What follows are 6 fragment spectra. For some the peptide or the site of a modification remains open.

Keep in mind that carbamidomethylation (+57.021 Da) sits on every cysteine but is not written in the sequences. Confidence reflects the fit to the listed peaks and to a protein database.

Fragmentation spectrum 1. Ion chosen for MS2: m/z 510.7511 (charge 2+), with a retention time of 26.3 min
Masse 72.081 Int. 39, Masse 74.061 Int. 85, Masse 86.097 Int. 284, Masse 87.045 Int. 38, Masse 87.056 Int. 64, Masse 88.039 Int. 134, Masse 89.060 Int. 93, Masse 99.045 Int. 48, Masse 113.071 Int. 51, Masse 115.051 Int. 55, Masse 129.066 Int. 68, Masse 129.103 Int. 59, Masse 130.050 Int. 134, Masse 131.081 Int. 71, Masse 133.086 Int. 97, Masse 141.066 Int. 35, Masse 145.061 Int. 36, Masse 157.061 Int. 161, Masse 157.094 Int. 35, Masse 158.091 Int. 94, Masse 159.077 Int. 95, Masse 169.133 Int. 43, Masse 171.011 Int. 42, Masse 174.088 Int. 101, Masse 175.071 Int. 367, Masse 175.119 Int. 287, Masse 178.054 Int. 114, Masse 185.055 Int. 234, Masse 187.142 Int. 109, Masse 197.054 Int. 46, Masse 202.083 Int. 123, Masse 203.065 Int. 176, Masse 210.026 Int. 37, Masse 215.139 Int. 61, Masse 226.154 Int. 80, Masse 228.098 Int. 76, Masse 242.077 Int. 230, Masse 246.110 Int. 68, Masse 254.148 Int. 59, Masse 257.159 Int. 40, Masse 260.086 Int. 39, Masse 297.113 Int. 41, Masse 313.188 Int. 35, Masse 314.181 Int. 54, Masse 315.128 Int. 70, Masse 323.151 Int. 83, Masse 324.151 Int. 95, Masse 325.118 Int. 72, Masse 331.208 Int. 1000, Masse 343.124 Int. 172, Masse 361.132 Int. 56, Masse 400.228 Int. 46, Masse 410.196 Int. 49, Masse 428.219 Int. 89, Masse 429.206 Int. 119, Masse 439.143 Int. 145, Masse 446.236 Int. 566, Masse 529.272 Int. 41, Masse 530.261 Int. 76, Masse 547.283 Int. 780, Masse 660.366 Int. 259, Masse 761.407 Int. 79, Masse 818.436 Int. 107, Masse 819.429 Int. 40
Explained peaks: none made
Peptide: no peptide assigned

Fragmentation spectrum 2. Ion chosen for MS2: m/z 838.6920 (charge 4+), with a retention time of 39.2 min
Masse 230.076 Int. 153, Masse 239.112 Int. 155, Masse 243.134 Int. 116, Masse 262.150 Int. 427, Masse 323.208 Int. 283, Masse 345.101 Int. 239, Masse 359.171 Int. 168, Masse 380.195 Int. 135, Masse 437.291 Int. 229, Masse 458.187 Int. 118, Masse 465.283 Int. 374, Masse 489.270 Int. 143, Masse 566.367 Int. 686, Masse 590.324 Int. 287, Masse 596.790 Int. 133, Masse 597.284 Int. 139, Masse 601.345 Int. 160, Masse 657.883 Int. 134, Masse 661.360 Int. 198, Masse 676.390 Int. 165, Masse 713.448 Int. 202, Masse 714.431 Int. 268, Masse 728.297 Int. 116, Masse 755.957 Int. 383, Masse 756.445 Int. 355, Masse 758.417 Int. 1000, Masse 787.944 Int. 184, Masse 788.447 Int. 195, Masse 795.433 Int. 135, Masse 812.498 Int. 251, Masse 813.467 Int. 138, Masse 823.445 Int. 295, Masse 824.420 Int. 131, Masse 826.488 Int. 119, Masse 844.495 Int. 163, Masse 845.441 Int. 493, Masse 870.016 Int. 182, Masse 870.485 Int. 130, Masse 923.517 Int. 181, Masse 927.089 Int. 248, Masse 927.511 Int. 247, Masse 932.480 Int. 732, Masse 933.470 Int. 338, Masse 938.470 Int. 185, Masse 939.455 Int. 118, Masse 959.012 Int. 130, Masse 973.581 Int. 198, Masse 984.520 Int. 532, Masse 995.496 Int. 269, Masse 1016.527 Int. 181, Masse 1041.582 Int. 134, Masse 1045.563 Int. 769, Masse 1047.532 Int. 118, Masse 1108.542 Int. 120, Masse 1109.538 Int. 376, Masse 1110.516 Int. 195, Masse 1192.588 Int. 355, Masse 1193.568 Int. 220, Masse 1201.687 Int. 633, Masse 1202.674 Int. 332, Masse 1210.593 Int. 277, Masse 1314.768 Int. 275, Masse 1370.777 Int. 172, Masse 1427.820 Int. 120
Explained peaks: none made
Peptide: no confident match

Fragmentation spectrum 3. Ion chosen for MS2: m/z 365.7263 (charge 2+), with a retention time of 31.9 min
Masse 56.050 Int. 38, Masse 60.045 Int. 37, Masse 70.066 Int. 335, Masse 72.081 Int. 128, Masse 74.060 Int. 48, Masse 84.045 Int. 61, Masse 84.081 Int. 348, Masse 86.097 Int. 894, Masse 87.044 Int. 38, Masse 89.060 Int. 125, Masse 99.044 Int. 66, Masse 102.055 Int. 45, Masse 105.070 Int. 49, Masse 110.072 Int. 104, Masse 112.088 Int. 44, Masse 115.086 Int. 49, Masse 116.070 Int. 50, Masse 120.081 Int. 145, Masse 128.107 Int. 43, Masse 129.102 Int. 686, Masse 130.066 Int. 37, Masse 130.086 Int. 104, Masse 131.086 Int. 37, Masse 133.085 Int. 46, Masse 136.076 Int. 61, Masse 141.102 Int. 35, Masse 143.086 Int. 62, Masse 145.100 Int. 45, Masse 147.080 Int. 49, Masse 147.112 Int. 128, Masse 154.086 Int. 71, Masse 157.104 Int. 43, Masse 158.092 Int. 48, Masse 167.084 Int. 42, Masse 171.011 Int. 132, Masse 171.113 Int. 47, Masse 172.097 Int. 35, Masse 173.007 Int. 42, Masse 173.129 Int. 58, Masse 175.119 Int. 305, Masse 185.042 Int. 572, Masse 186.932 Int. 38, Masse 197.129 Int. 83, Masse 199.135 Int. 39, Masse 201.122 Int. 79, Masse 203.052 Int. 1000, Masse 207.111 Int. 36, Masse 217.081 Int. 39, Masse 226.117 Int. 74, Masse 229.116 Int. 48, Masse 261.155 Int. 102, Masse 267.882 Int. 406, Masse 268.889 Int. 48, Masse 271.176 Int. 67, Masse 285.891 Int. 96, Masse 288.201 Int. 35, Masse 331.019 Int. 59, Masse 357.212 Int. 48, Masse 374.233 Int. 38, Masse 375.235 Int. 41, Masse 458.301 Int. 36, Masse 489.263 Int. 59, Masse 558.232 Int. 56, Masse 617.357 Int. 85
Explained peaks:
147.112  y1
261.155  y3
374.233  y4
617.357  y6
229.116  b2
357.212  b3
129.102  y1-18
130.086  y1-17
201.122  a2
84.081  K-17 immonium
86.097  L/I immonium
Peptide: LDKIGGK
Match probability: 0.60

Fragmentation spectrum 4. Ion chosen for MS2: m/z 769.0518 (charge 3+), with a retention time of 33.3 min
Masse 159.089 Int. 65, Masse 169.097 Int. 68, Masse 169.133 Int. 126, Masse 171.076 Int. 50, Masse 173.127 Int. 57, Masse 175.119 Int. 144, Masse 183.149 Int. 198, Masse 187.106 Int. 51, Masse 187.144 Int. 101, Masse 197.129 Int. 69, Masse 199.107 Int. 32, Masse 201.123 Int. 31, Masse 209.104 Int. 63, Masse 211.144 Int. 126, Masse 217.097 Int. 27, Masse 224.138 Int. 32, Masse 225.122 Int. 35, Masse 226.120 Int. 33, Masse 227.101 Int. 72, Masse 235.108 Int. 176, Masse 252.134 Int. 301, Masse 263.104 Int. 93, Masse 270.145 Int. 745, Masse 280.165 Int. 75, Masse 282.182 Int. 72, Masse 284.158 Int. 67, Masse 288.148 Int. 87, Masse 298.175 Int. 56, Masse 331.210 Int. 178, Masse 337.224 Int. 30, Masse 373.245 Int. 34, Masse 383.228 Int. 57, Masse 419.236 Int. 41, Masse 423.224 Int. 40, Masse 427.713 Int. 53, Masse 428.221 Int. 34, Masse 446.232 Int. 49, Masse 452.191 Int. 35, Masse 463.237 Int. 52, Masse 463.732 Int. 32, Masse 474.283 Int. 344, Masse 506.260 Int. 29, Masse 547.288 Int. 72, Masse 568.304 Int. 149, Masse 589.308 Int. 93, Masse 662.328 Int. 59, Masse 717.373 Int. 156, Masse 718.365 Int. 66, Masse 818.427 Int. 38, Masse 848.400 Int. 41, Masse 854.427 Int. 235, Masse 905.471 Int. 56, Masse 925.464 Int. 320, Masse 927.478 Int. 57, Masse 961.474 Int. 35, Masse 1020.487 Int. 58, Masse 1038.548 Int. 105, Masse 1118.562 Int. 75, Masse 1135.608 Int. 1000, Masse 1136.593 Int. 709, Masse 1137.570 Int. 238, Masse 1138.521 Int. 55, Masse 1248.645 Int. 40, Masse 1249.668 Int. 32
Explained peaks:
175.119  y1
1038.548  y8
961.474  y15^2
227.101  b2
199.107  a2
Peptide: PERWSFTFQSYACLSRIR isolated at M+1
Match probability: 0.25

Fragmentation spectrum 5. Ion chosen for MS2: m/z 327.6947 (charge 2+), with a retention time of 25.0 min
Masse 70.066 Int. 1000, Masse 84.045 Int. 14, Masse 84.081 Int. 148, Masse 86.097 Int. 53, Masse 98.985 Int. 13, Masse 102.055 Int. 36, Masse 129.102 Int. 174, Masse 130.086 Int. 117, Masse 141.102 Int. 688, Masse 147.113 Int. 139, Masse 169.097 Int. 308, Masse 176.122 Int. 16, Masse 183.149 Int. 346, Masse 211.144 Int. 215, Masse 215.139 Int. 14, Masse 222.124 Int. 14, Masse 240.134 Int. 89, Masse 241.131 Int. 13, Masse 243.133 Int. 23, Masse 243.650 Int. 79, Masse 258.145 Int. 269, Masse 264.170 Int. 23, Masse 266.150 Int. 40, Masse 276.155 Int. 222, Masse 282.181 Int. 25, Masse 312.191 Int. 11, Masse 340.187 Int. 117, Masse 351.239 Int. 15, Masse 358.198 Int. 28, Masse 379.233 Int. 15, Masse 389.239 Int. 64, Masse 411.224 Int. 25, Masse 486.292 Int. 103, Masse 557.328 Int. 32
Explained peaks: none made
Peptide: not identified

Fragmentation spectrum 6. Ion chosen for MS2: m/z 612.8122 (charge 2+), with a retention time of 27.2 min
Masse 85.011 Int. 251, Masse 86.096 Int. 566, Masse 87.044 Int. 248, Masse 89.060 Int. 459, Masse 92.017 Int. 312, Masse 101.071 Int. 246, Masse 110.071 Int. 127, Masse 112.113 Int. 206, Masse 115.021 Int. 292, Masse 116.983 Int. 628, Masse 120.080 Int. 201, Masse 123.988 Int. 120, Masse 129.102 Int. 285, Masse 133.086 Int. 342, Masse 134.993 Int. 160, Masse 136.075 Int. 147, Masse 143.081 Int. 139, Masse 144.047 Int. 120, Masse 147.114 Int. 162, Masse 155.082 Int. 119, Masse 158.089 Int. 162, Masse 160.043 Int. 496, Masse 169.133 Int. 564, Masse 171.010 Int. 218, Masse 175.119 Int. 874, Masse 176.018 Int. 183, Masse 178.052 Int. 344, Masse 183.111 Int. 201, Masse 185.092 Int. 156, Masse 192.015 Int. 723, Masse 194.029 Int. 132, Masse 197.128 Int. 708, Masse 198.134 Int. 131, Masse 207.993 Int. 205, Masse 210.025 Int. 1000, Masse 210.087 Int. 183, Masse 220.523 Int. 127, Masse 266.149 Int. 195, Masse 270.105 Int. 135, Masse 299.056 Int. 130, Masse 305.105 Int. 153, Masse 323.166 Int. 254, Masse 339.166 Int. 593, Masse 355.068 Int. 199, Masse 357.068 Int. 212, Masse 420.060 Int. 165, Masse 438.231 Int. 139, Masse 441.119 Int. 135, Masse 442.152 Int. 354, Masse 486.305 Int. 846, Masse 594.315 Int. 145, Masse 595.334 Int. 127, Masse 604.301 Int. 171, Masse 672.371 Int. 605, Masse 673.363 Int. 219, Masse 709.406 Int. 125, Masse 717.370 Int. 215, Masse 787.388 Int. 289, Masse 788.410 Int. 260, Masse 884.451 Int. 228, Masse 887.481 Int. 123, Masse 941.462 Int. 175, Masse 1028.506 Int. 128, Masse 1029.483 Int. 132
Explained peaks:
175.119  y1
486.305  y4
672.371  y6
787.388  y7
884.451  y8
941.462  y9
1028.506  y10
197.128  b2
438.231  b5
266.149  b3-18
323.166  b4-18
112.113  a1
169.133  a2
604.301  precursor-17^2
86.096  L/I immonium
198.134  b2 M+1
Peptide: (+26)-LGSGPDGEPTIR
Match probability: 0.80

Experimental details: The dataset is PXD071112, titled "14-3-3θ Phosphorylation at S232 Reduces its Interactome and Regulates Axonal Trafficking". Organism(s): Mus musculus. Protease for the digest: trypsin. Fragmentation: HCD; instrument: LTQ Orbitrap Velos.